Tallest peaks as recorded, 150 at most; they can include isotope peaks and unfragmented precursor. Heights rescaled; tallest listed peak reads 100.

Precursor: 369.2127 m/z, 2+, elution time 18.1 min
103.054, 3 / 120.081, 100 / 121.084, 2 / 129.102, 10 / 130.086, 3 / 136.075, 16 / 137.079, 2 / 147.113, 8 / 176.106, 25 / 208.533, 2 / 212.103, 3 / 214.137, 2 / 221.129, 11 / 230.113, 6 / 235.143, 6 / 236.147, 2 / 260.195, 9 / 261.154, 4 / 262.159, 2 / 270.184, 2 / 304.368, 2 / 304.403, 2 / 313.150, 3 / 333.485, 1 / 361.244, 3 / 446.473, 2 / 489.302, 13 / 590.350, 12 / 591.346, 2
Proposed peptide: FTGATLK, probability 0.98
Calculated monoisotopic mass: 736.4119 Da; Precursor error: -1.5 ppm; Matched intensity: 70%; Cleavages seen: 5 of 6; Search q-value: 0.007; Neutral mass: 736.411 Da
Ions assigned: Imm-F 120.081, Imm-F+i 121.084, y1-H2O 129.102, y1-NH3 130.086, y1 147.113, int(TGA-H2O) 212.103, a2 221.129, int(TGA) 230.113, y2 260.195, y3 361.244, y5 489.302, y6 590.350

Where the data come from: Source species: Prorocentrum donghaiense. Sample conditions: material: cells (field phytoplankton); setting: coastal sea, dinoflagellate bloom area; extract: tryptic peptides, high-pH reversed-phase fraction. The proteins were cleaved with trypsin. Fragment spectra were generated by HCD and measured on Q Exactive HF.